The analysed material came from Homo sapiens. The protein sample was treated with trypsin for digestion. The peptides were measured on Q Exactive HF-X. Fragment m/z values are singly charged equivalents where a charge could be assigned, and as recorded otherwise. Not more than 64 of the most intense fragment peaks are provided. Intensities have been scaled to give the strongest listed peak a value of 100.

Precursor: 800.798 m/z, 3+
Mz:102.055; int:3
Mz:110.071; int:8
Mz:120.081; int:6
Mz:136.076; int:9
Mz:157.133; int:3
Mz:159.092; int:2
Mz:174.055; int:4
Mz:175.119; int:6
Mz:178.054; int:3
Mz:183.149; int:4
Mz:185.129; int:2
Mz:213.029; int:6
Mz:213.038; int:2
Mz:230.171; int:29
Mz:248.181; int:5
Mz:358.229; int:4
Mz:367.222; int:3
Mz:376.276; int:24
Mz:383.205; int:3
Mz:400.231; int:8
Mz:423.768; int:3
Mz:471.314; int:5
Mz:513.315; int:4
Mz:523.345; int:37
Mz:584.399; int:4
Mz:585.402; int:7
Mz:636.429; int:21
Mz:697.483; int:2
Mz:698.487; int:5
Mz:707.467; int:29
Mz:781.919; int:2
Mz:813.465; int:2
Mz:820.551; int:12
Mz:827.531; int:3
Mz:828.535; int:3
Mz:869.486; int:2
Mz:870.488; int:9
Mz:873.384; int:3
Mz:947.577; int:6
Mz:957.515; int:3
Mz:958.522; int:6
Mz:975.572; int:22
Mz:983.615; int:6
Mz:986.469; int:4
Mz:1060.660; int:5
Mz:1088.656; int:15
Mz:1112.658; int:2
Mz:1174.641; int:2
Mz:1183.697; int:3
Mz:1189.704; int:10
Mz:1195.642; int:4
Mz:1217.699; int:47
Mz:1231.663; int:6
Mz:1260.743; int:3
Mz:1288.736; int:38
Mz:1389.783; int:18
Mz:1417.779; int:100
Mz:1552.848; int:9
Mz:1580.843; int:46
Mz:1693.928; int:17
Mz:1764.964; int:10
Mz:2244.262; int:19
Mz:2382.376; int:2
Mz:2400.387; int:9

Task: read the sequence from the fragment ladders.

Precursor m/z 800.798 at 3+ works out to 2399.372 Da neutral mass.

Stepping through the y ions from the C-terminus, beginning from water plus a proton (19.018):
y1 376.276: +357.258 = K(+229.16)
y2 523.345: +147.069 = F
y3 636.429: +113.084 = L/I
y4 707.467: +71.038 = A
y5 820.551: +113.084 = L/I
y6 983.615: +163.064 = Y
y7 1112.658: +129.043 = E
y8 1183.697: +71.039 = A
From the end of the y ladder to the whole peptide (MH+): 1216.68 = a gap, not read here

In the b series, reading runs from the N-terminus and begins at a proton (1.007):
b 975.572: +974.565 = a gap, not read here
b 1088.656: +113.084 = L/I
b 1217.699: +129.043 = E
b 1288.736: +71.037 = A
b 1417.779: +129.043 = E
b 1580.843: +163.064 = Y
b 1693.928: +113.085 = L/I
b 1764.964: +71.036 = A
Difference between MH+ less water and the last b ion: 617.40 = a gap, not read here

Together the steps give <gap 974.565>LEAEYLALFK(tmt), with each open stretch written as its mass. Read L as L or I.

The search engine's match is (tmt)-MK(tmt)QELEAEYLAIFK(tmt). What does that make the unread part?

The gap of 974.565 is (tmt)-MK(tmt)QE, calculated 974.562.
Its calculated mass is 2399.374 Da, and the precursor gives 2399.372.

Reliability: very strong
Fragment annotation:
- y1 +K(tmt), 376.28
- y2 +F, 523.35
- y3 +I, 636.43
- y4 +A, 707.47
- y5 +L, 820.55
- y6 +Y, 983.62
- y7 +E, 1112.66
- y8 +A, 1183.70
- b3++ +(tmt)-MK(tmt)Q, 423.77
- b4 +E, 975.57
- b5 +L, 1088.66
- b6 +E, 1217.70
- b7 +A, 1288.74
- b8 +E, 1417.78
- b9 +Y, 1580.84
- b10 +L, 1693.93
- b11 +A, 1764.96
- b9-H2O++, 781.92
- a4, 947.58
- a5, 1060.66
- a6, 1189.70
- a7, 1260.74
- a8, 1389.78
- a9, 1552.85
- p, 2400.39
- internal LA-CO, 157.13
- internal LA, 185.13
- immonium E, 102.06
- immonium F, 120.08
- immonium Y, 136.08
- intact tag, 230.17